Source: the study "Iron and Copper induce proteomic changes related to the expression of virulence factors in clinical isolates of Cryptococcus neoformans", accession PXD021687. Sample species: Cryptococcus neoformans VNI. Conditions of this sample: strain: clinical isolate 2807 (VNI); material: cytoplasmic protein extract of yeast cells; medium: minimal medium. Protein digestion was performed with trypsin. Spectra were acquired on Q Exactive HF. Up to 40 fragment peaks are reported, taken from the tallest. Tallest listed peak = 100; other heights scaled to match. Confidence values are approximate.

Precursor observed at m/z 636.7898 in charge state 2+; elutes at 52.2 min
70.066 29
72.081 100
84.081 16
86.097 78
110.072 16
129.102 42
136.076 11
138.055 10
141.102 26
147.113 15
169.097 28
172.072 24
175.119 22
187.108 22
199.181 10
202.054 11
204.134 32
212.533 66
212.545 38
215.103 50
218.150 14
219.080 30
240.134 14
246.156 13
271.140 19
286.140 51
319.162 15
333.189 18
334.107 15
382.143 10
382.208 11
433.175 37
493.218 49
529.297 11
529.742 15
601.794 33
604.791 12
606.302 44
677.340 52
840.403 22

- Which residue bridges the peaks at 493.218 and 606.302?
  The two peaks differ by 113.084; this matches leucine or isoleucine (L/I), residue mass 113.084.

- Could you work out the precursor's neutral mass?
  M = (m/z − 1.00728) × 2 = 1271.565 Da.

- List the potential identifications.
  VDAM[Oxidation]YALC[Carbamidomethyl]SAR
Confidence in the match: very high
Could also be: none in contention

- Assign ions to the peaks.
  175.119 is y1, 246.156 is y2, 333.189 is y3, 493.218 is y4, 606.302 is y5, 677.340 is y6, 840.403 is y7, 529.742 is y9 2+, 215.103 is b2, 286.140 is b3, 433.175 is b4, 187.108 is a2, 604.791 is precursor-CH4SO 2+, 219.080 is AM[Oxidation] internal, 334.107 is DAM[Oxidation] internal, 382.143 is AM[Oxidation]Y internal, 72.081 is Imm-V, 86.097 is Imm-L/I, 136.076 is Imm-Y

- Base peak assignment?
  That's Imm-V at m/z 72.081, in other words the immonium ion of valine.

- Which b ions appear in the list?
  b2, b3 and b4.